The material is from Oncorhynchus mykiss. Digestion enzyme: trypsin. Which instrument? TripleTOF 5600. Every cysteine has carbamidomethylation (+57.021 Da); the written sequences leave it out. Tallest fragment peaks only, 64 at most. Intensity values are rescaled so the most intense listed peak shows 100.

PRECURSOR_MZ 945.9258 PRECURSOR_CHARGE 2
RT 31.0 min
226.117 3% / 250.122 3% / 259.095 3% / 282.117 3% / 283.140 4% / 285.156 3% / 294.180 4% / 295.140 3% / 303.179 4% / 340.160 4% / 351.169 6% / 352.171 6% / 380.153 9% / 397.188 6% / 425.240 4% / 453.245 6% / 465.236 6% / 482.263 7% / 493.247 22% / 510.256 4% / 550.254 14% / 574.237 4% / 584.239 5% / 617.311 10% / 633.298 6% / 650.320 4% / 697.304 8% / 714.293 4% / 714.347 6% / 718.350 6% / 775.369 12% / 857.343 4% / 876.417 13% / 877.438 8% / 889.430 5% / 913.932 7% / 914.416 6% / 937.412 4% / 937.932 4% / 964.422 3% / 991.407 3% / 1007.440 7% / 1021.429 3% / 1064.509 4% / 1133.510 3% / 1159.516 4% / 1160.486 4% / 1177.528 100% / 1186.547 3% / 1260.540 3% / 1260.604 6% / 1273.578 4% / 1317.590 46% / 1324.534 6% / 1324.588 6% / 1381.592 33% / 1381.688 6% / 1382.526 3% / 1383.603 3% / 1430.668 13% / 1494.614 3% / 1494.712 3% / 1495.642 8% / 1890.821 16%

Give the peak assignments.
303.18 y3+, 617.31 y6+, 718.35 y7+, 775.37 y8+, 876.42 y9+, 1177.53 y12+, 1324.59 y13+, 1381.59 y14+, 226.12 b3+, 283.14 b4+, 397.19 b5+, 1159.52 y12-H2O+, 1160.49 y12-NH3+, 1317.59 y14-CH4SO+, 1430.67 y15-CH4SO+, 380.15 b5-NH3+, 493.25 b6-NH3+, 550.25 b7-NH3+, 697.30 b8-NH3+, 913.93 p-CH4SO++, 937.41 p-NH3++, 285.16 internal GNI, 340.16 internal PAGN, 453.25 internal PAGNI

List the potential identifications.
- GPAGNIGM(+15.99)PGM(+15.99)TGTQGEAGR (confidence 0.95)

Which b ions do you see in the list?
b3, b4 and b5.

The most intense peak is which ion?
m/z 1177.528 is identified as y12+, representing the last 12 residues (PGMTGTQGEAGR), charge 1+.